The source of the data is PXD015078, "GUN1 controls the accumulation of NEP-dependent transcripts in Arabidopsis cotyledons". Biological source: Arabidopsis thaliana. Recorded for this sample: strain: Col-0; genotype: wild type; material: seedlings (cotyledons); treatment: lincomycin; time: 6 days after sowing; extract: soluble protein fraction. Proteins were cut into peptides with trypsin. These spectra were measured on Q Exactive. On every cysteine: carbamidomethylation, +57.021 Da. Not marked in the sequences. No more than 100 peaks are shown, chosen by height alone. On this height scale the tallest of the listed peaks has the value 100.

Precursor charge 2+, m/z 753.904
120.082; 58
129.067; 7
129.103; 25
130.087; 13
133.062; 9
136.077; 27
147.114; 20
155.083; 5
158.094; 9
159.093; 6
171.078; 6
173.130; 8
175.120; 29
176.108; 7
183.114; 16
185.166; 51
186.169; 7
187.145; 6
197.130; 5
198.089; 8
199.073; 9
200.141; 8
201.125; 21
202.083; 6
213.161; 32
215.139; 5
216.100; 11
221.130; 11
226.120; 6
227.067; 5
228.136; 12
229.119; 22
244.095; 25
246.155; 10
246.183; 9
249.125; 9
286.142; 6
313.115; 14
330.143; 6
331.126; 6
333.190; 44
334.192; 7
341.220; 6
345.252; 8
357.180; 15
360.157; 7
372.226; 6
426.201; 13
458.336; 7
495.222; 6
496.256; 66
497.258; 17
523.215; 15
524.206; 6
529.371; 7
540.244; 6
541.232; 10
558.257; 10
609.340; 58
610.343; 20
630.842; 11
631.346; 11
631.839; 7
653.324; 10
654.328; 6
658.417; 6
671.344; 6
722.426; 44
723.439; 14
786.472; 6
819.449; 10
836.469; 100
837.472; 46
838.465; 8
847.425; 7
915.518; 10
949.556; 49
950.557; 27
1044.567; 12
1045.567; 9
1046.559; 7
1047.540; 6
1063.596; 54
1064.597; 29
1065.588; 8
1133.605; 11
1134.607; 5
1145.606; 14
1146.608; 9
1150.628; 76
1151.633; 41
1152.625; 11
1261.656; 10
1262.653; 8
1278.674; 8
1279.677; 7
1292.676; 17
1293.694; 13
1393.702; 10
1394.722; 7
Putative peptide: LDQSNLNLLYSAR
Posterior probability: 0.99
Alternative assignments: none in contention
Modifications: none
Chemical formula: C65H107N19O22
Share of listed intensity explained: 65%
Backbone bonds with an ion: 12 of 12
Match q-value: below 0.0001
Measured neutral mass: 1505.793 Da
Order taken from the database: none
Labelled peaks:
Y immonium 136.077
y1-NH3 158.094
y1 175.120
internal QS-H2O 198.089
internal NL-CO 200.141
a2 201.125
internal SN 202.083
internal QS 216.100
internal NL 228.136
b2 229.119
internal DQ 244.095
y2 246.155
internal DQS-H2O 313.115
internal QSN 330.143
internal DQS 331.126
y3 333.190
y3 iso1 334.192
internal LNL 341.220
b3 357.180
b4-H2O 426.201
y4 496.256
y4 iso1 497.258
b5-H2O 540.244
b5-NH3 541.232
b5 558.257
y5 609.340
y5 iso1 610.343
y11-H2O²⁺ 630.842
y11-H2O²⁺ iso1 631.346
b6-H2O 653.324
b6-H2O iso1 654.328
b6 671.344
y6 722.426
y7-NH3 819.449
y7 836.469
y7 iso1 837.472
y8 949.556
y8 iso1 950.557
y9 1063.596
y9 iso1 1064.597
y10-NH3 1133.605
y10-NH3 iso1 1134.607
y10 1150.628
y10 iso1 1151.633
b11 1261.656
b11 iso1 1262.653
y11 1278.674
y11 iso1 1279.677
y12 1393.702